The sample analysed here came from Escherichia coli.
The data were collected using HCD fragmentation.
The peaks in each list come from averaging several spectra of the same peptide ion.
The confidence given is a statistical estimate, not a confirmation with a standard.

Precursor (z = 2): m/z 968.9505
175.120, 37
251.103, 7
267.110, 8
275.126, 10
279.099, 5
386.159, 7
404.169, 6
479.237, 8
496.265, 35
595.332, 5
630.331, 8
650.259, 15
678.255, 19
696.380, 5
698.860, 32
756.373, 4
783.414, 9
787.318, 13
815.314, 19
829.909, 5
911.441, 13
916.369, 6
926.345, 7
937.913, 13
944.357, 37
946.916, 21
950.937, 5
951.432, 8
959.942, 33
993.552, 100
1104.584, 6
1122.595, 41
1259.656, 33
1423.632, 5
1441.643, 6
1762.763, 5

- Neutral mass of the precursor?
  1935.886 Da; that is (m/z − 1.00728) times 2.

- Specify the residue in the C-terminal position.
  Residue: arginine (R).

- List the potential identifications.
  DYFDHHEPLSTVPSHR
P(correct): 99%
Alternative assignments: -

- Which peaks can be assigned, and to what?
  {"y9": 993.552, "y10": 1122.595, "y1": 175.120, "b7": 944.357, "y4": 496.265, "prec-H2O++": 959.942, "y11": 1259.656, "y12++": 698.860, "b5": 678.255, "b6": 815.314, "a5": 650.259, "y15++": 911.441, "a6": 787.318, "HH internal": 275.126, "y7": 783.414, "y4-NH3": 479.237, "y11++": 630.331, "HE internal": 267.110, "HHE-H2O internal": 386.159, "a2": 251.103, "b7-H2O": 926.345, "a7": 916.369, "y10-H2O": 1104.584, "b12": 1441.643, "HHE internal": 404.169, "b12-H2O": 1423.632, "y6": 696.380, "y5": 595.332, "y14++": 829.909, "b2": 279.099, "y13++": 756.373}